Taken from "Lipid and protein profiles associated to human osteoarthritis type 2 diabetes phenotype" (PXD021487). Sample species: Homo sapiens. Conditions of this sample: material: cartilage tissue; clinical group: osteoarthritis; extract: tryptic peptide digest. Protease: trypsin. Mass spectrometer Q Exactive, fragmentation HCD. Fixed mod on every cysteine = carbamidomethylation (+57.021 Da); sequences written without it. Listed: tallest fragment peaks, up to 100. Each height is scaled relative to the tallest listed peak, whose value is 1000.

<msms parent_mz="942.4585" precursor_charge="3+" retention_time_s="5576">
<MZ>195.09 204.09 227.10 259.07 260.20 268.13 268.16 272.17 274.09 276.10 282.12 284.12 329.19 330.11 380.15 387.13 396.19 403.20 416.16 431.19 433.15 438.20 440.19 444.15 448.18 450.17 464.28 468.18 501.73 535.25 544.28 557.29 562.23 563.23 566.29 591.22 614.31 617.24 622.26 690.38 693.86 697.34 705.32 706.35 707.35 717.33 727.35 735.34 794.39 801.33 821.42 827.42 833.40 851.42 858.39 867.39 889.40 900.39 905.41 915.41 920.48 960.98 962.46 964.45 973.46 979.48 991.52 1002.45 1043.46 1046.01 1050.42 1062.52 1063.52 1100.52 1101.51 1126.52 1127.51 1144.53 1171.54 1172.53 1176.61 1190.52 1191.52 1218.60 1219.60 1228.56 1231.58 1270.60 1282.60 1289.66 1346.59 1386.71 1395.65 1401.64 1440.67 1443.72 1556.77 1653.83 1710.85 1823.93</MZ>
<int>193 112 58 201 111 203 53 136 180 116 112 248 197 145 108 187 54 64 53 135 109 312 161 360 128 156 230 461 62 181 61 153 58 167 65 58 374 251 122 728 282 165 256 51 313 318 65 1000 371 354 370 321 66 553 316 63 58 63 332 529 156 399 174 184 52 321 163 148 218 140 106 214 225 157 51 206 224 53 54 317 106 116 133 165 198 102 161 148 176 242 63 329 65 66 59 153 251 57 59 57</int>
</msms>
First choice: GHSGEPGLP[Oxidation]GPP[Oxidation]GPP[Oxidation]GPP[Oxidation]GQAVMPEGFIK (70%) or another sequence or form (30%)
Precursor neutral mass: 2824.354 Da
Ions assigned:
mz,ion
195.09,b2
260.20,y2
268.13,internal P[Oxidation]GP
268.16,internal PGL
282.12,b3
284.12,internal GEP
396.19,internal PP[Oxidation]GQ
431.19,internal PEGF
438.20,internal P[Oxidation]GPP[Oxidation]G
440.19,a5
450.17,b5-H2O
464.28,y4
468.18,b5
501.73,b11^2+
535.25,internal P[Oxidation]GPP[Oxidation]GP
544.28,internal PEGFI
566.29,internal PP[Oxidation]GQAV
622.26,b7
690.38,y6
693.86,y13^2+
707.35,a8
717.33,b8-H2O
735.34,b8
821.42,y7
827.42,y16^2+
905.41,b10
920.48,y8
960.98,y19^2+
991.52,y9
1002.45,b11
1046.01,y21^2+
1172.53,b13
1176.61,y11
1289.66,y12
1386.71,y13
1443.72,y14
1556.77,y15
1653.83,y16
1710.85,y17